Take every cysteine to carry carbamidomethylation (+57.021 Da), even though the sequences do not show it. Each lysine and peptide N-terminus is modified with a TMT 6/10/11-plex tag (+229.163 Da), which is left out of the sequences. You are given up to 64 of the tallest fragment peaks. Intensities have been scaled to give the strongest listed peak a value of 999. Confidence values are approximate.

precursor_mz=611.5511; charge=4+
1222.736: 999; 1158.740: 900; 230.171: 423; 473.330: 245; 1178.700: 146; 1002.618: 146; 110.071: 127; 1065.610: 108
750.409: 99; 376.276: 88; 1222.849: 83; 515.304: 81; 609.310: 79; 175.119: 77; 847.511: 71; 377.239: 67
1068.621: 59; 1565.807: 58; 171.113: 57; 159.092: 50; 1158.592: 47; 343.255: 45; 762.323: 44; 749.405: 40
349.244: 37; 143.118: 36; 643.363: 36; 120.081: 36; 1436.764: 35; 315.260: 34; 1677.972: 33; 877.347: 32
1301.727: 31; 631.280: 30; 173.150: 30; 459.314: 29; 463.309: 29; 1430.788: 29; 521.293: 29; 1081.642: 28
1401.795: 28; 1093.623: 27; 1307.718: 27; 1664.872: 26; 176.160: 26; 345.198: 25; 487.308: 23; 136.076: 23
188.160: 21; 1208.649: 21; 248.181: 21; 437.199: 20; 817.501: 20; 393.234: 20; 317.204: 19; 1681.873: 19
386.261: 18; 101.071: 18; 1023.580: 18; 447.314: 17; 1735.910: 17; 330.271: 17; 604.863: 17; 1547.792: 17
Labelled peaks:
| m/z | ion |
|---|---|
| 101.071 | imm. Q |
| 110.071 | imm. H |
| 159.092 | imm. W |
| 175.119 | y_1 |
| 230.171 | tag ion |
| 315.260 | a_1 |
| 343.255 | b_1 |
| 437.199 | y_3 |
| 487.308 | a_3 |
| 515.304 | b_3 |
| 631.280 | y_5 |
| 643.363 | b_4 |
| 762.323 | y_6 |
| 877.347 | y_7 |
| 1301.727 | b_7 |
| 1681.873 | b_10 |
Top candidate: IGDQWDKQHDMGHMMR
Est. probability: 90%
Modified residues: only the fixed ones
Theoretical neutral mass: 2442.1761 Da
Precursor error: -0.3 ppm
Backbone bonds with an ion: 9 of 15
Neutral mass: 2442.175 Da
Order not fixed by the main ion series: G2-D3, W5-K7, Q8-H9, G12-H13

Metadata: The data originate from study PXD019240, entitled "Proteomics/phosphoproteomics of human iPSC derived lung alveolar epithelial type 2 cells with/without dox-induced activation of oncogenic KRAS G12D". Origin (species): Homo sapiens. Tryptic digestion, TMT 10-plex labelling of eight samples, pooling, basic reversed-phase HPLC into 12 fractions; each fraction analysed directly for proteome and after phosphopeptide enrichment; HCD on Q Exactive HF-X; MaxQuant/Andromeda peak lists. Sample conditions: strain: iPSC line with NKX2-1 GFP and SFTPC tdTomato reporters; material: iPSC-derived alveolar epithelial type 2 cells; genotype: doxycycline-inducible KRAS G12D in AAVS1; extract: whole proteome; tmt mix: doxycycline vs vehicle. The proteins had been digested by trypsin. What were the spectra measured on? Q Exactive HF-X. Fragment peaks have been charge-reduced to 1+ wherever their charge could be determined.